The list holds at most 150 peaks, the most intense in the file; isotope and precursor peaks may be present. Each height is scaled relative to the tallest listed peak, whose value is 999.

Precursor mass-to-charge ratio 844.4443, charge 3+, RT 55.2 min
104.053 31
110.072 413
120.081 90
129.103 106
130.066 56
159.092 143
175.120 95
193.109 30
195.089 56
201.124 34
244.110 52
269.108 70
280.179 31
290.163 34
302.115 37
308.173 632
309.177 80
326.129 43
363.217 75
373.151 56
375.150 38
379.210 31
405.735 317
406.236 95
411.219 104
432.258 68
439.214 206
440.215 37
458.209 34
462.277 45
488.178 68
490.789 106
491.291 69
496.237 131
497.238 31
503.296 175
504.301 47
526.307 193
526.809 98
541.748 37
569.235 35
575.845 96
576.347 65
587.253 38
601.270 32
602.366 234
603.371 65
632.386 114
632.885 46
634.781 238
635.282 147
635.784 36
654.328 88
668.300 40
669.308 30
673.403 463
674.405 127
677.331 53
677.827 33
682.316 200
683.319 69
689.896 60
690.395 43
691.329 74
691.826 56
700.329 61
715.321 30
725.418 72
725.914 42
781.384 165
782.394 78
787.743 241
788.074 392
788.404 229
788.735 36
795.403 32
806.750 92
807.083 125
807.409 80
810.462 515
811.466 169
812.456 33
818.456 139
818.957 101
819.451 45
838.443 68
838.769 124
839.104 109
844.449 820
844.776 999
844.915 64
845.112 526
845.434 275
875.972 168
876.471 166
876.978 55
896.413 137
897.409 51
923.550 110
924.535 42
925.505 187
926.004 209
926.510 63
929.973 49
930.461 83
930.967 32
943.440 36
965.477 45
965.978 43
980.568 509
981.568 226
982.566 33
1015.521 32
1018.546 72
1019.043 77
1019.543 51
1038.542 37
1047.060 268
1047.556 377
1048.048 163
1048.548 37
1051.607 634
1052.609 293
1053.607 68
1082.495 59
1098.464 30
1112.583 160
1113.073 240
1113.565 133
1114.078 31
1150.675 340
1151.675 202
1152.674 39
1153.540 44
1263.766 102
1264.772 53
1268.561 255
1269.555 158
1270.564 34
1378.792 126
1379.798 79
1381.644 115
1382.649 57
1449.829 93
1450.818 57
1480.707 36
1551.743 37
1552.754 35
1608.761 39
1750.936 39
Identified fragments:
175.120	y1
432.258	y4
503.296	y5
602.366	y6
673.403	y7
810.462	y8
405.735	y8++
923.550	y9
462.277	y9++
980.568	y10
490.789	y10++
1051.607	y11
526.307	y11++
1150.675	y12
575.845	y12++
1263.766	y13
632.386	y13++
1378.792	y14
689.896	y14++
1449.829	y15
725.418	y15++
818.456	y16++
1750.936	y17
875.972	y17++
925.505	y18++
1018.546	y19++
1047.060	y20++
1112.583	y21++
787.743	y22+++
806.750	y23+++
308.173	b3
439.214	b4
496.237	b5
682.316	b6
781.384	b7
896.413	b8
1082.495	b9
541.748	b9++
1153.540	b10
1268.561	b11
634.781	b11++
1381.644	b12
691.329	b12++
1480.707	b13
1551.743	b14
1608.761	b15
965.477	b18++
1038.542	y20-NH3++
290.163	b3-H2O
280.179	a3
411.219	a4
838.443	prec-H2O+++
838.769	prec-NH3+++
195.089	int GH
244.110	int GW
269.108	int HM
302.115	int DW
326.129	int GHM
373.151	int DWA
375.150	int MGW
379.210	int AGLH
458.209	int GWVD
488.178	int DWAD
104.053	immonium M
110.072	immonium H
159.092	immonium W
309.177	b3 isotope
406.236	y8++ isotope
440.215	b4 isotope
491.291	y10++ isotope
497.238	b5 isotope
504.301	y5 isotope
526.809	y11++ isotope
576.347	y12++ isotope
603.371	y6 isotope
632.885	y13++ isotope
635.282	b11++ isotope
635.784	b11++ 2nd isotope
674.405	y7 isotope
683.319	b6 isotope
690.395	y14++ isotope
691.826	b12++ isotope
725.914	y15++ isotope
782.394	b7 isotope
788.074	y22+++ isotope
788.404	y22+++ 2nd isotope
788.735	y22+++ 3rd isotope
807.083	y23+++ isotope
811.466	y8 isotope
818.957	y16++ isotope
819.451	y16++ 2nd isotope
839.104	prec-NH3+++ isotope
876.471	y17++ isotope
876.978	y17++ 2nd isotope
897.409	b8 isotope
926.004	y18++ isotope
926.510	y18++ 2nd isotope
965.978	b18++ isotope
981.568	y10 isotope
982.566	y10 2nd isotope
1019.043	y19++ isotope
1019.543	y19++ 2nd isotope
1047.556	y20++ isotope
1052.609	y11 isotope
1053.607	y11 2nd isotope
1151.675	y12 isotope
1152.674	y12 2nd isotope
1264.772	y13 isotope
1269.555	b11 isotope
1270.564	b11 2nd isotope
1379.798	y14 isotope
1382.649	b12 isotope
1552.754	b14 isotope
Assignment: IGHMGWVDWADIVAGLHAVASGLR, probability 0.99
Chemical formula: C115H175N33O30S | Intensity explained: 76% | Bond coverage: 21 of 23 | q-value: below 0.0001 | Species: Nitratidesulfovibrio vulgaris | Measured neutral mass: 2530.311 Da | Residues the ladder does not order: S21-L23

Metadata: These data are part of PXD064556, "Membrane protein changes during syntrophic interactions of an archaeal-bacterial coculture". Species listed for the study: Nitratidesulfovibrio vulgaris str. Hildenborough and Methanococcus maripaludis S2. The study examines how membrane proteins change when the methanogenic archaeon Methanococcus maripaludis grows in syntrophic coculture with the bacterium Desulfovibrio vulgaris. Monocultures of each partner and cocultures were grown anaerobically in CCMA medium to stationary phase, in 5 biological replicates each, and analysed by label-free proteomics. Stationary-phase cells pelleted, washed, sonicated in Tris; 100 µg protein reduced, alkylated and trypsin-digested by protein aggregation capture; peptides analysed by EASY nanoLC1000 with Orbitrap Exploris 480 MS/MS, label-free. Experimental condition: material: whole cells; medium: CCMA medium, anaerobic, 37 °C; time: stationary phase. The protein sample was treated with trypsin for digestion. The instrument in this experiment was Orbitrap Exploris 480; ions were fragmented by HCD.